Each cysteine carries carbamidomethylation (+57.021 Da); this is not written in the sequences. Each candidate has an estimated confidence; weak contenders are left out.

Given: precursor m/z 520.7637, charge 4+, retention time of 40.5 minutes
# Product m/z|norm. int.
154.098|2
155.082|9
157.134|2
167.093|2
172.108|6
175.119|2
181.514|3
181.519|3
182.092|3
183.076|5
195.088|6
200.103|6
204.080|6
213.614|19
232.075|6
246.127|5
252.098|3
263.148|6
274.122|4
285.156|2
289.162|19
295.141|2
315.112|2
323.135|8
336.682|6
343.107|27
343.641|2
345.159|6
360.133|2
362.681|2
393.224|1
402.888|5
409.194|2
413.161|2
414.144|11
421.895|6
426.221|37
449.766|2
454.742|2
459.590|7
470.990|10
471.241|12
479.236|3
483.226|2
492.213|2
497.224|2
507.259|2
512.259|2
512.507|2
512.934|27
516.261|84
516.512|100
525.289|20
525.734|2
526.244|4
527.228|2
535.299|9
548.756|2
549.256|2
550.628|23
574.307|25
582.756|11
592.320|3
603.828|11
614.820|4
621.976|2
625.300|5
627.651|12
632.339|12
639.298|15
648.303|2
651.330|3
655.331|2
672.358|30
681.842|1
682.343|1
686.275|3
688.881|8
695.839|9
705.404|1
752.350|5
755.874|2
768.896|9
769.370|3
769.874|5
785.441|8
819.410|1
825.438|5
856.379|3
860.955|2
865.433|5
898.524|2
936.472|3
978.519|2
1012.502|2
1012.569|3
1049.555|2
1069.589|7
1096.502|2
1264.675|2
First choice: QACALCIGHGNLLFVHGGR
ID confidence: almost certain
Modifications: only the fixed ones
Molecular formula: C89H142N30O24S2
Monoisotopic mass: 2079.0255 Da
Precursor error: +0.1 ppm
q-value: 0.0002
Measured neutral mass: 2079.026 Da
Peak identities:
- 167.093: internal GH-CO
- 172.108: a2
- 175.119: y1
- 182.092: b2-H2O
- 183.076: b2-NH3
- 195.088: internal GH
- 200.103: b2
- 204.080: internal AC-CO
- 213.614: y4++
- 232.075: internal AC
- 246.127: internal LC-CO
- 263.148: y5++
- 274.122: internal LC
- 285.156: internal GNL
- 289.162: y3
- 336.682: y6++
- 343.107: b3-NH3
- 345.159: internal CAL
- 360.133: b3
- 393.224: y7++
- 402.888: y11+++
- 409.194: y4-NH3
- 413.161: b4-H2O
- 414.144: b4-NH3
- 421.895: y12+++
- 426.221: y4
- 449.766: y8++
- 459.590: y13+++
- 470.990: y17++++
- 471.241: y17++++ M+1
- 497.224: b9-H2O++
- 512.934: y14+++
- 516.261: precursor-H2O++++
- 516.512: precursor-NH3++++
- 525.289: y5
- 525.734: b10-H2O++
- 526.244: b5-H2O
- 527.228: b5-NH3
- 535.299: y10++
- 550.628: y15+++
- 574.307: y16+++
- 582.756: b11-H2O++
- 603.828: y11++
- 627.651: y17+++
- 632.339: y12++
- 639.298: b12-H2O++
- 648.303: b12++
- 651.330: y18+++
- 655.331: y6-NH3
- 672.358: y6
- 686.275: b6-H2O
- 688.881: y13++
- 695.839: b13-H2O++
- 768.896: y14++
- 769.370: b14-H2O++
- 769.874: b14-H2O++ M+1
- 785.441: y7
- 825.438: y15++
- 856.379: b8-H2O
- 860.955: y16++
- 898.524: y8
- 1012.569: y9
- 1069.589: y10

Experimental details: Source organism: Chlamydomonas reinhardtii. Sample conditions: strain: CC-4422 (dhc1b-3, mt+); genotype: dhc1b-3 temperature-sensitive dynein-2 heavy chain mutant; material: cilia; treatment: 34 °C for 10 hours, in situ DSSO cross-linking; medium: Tris-acetate-phosphate (TAP); extract: DSSO cross-linked peptides, size exclusion chromatography fraction; fraction: SEC C4. Digestion of the proteins employed trypsin. Acquisition instrument: Orbitrap Eclipse.